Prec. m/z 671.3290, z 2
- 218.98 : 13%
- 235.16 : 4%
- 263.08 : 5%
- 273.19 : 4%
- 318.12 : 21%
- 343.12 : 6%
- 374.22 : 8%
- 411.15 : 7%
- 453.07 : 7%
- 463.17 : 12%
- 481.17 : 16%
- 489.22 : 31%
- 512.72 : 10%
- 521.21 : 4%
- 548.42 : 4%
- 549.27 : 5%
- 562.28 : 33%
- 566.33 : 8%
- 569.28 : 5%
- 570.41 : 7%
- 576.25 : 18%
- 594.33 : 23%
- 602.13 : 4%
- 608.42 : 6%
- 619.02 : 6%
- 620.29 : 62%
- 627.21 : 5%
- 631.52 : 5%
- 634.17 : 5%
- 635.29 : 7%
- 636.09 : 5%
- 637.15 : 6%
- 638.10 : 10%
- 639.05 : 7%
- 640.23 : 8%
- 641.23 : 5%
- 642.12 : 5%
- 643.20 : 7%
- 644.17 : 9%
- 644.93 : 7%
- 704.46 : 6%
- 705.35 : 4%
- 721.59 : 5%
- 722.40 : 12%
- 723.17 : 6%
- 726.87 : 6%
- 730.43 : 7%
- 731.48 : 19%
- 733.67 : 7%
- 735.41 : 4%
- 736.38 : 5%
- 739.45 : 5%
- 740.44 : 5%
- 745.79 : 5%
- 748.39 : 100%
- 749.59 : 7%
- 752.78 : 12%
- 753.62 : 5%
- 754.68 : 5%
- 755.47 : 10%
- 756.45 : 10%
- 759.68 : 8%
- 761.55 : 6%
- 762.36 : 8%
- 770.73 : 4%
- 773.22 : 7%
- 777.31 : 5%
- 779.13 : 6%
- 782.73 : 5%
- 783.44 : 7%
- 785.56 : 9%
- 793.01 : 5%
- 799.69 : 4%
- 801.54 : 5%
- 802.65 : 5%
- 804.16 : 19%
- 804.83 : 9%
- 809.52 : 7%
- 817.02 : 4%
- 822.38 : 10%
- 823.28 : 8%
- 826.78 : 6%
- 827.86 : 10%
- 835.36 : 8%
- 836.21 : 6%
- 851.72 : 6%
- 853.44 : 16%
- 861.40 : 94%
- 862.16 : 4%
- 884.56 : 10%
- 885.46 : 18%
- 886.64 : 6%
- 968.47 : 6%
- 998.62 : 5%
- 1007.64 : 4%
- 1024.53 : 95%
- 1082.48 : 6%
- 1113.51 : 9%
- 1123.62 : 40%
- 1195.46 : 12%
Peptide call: SMVYLQMDNLK (99%)
Modified residues: none; Precursor mass error: -2.5 ppm; Matched intensity: 56%; Bond coverage: 9 of 10; Stretches of unproven order: S1-M2
Fragment ions:
ion	m/z
y3	374.22
y4	489.22
y5	620.29
y6	748.39
y7	861.40
y8	1024.53
y8++	512.72
y9	1123.62
y9++	562.28
b2	218.98
b3	318.12
b4	481.17
b5	594.33
b6	722.40
b7	853.44
b8	968.47
b9	1082.48
b10	1195.46
y6-H2O	730.43
b4-H2O	463.17
b5-H2O	576.25
b7-H2O	835.36
y6 13C	749.59

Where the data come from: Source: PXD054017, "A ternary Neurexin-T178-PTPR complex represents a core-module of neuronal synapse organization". Species listed for the study: Mus musculus and Rattus norvegicus. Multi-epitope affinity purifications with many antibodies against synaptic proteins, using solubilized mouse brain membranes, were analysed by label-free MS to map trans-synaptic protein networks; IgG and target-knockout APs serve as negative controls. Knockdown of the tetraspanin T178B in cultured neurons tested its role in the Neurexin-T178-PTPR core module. Proteolytic enzyme: trypsin. Dissociation method: CID. Fragment m/z values are accurate only to about 0.5.